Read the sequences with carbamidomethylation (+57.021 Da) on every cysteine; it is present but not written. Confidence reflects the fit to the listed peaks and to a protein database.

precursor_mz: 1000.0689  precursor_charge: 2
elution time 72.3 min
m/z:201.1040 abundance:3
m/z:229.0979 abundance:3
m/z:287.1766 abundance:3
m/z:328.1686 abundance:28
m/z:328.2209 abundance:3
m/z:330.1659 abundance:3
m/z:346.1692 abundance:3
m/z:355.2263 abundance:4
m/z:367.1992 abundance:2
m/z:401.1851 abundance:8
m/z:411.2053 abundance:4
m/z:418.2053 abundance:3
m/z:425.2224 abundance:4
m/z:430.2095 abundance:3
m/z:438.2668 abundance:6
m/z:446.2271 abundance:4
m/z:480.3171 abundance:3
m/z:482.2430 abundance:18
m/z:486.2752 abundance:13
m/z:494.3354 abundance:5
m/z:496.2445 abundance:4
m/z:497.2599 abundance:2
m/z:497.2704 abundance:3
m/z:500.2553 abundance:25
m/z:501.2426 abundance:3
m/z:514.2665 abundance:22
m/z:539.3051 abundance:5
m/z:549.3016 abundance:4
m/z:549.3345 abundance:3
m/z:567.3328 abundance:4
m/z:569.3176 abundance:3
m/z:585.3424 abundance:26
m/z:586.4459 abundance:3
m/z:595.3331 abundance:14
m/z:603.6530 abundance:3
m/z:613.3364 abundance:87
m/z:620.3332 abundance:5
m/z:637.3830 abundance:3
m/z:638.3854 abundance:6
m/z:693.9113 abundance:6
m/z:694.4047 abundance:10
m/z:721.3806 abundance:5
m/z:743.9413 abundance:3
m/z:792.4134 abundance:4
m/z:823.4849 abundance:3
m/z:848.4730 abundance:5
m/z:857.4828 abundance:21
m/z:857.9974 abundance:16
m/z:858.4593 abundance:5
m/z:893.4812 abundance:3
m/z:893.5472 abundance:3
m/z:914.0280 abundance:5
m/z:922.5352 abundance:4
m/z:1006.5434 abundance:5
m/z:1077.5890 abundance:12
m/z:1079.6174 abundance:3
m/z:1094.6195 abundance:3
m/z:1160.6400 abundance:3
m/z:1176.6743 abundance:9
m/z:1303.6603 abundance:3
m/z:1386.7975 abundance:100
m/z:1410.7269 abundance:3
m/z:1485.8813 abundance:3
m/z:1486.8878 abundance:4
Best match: TALPMVPIVALTATASSSIR [near certain, 99%]
Modified residues: none
Theoretical neutral mass: 1998.1183 Da
Precursor error: +2.4 ppm
Bonds covered: 12 of 19
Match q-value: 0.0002
Precursor neutral mass: 1998.123 Da
Ions assigned: y5 549.30 | y6 620.33 | y7 721.38 | y8 792.41 | y9 893.48 | y10 1006.54 | y11 1077.59 | y11(2+) 539.31 | y12 1176.67 | y14 1386.80 | y14(2+) 693.91 | y15 1485.88 | y17(2+) 857.48 | y18(2+) 914.03 | b5 514.27 | b6 613.34 | b8 823.48 | b9 922.54 | y17-H2O(2+) 848.47 | b6-H2O 595.33 | a5 486.28 | a6 585.34 | internal PMV 328.17 | internal PMVP 425.22 | internal PIVAL 494.34 | y15+i 1486.89

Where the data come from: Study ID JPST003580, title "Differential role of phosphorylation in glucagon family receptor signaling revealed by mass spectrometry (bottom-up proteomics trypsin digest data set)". Sample: Homo sapiens. Experimental condition: strain: FreeStyle 293-F; material: cells; treatment: biotinylated GCGR antagonist; dose: 1 µM; time: 10 min. Digest: trypsin.